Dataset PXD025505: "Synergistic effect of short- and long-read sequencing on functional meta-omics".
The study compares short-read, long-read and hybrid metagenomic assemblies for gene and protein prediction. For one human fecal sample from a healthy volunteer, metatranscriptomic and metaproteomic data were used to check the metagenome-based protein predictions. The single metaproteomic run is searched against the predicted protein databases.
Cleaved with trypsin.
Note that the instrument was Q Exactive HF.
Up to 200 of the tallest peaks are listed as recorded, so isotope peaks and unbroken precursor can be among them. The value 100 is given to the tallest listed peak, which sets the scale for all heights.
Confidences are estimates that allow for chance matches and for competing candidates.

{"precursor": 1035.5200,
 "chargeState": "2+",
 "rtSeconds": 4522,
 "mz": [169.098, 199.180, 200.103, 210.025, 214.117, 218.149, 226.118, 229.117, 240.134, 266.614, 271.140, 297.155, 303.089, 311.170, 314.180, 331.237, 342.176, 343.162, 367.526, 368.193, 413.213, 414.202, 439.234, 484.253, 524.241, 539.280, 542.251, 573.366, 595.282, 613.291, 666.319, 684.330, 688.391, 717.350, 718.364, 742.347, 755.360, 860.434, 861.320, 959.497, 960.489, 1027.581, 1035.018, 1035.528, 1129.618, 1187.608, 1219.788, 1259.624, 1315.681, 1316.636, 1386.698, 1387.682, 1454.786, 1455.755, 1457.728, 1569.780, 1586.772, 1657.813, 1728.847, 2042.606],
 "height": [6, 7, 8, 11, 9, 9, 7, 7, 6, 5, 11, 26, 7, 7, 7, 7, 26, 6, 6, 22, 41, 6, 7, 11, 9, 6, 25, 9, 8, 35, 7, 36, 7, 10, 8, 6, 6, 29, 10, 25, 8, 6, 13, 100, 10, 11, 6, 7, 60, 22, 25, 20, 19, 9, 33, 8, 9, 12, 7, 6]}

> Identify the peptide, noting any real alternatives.
GAAAAAAEAAGADIVGDDELIAK - very strong

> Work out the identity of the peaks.
b(3) 200.103
internal-AAA 214.117
y(2) 218.149
internal-DI 229.117
b(4) 271.140
a(5) 314.180
y(3) 331.237
b(5) 342.176
internal-AAAE 343.162
b(6) 413.213
b(7) 484.253
y(5) 573.366
b(8)-H2O 595.282
b(8) 613.291
b(9)-H2O 666.319
b(9) 684.330
y(6) 688.391
b(10) 755.360
y(8) 860.434
y(9) 959.497
y(11) 1187.608
y(13) 1315.681
y(14) 1386.698
y(15) 1457.728
y(16)-NH3 1569.780
y(16) 1586.772
y(17) 1657.813
y(18) 1728.847

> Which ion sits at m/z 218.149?
That's y(2) at m/z 218.149, in other words the last 2 residues (AK), charge 1+.

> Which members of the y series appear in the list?
y2, y3, y5, y6, y8, y9, y11, y13, y14, y15, y16, y17 and y18.

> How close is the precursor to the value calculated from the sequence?
From the calculated m/z, 1035.5211, an error of -1.1 ppm follows.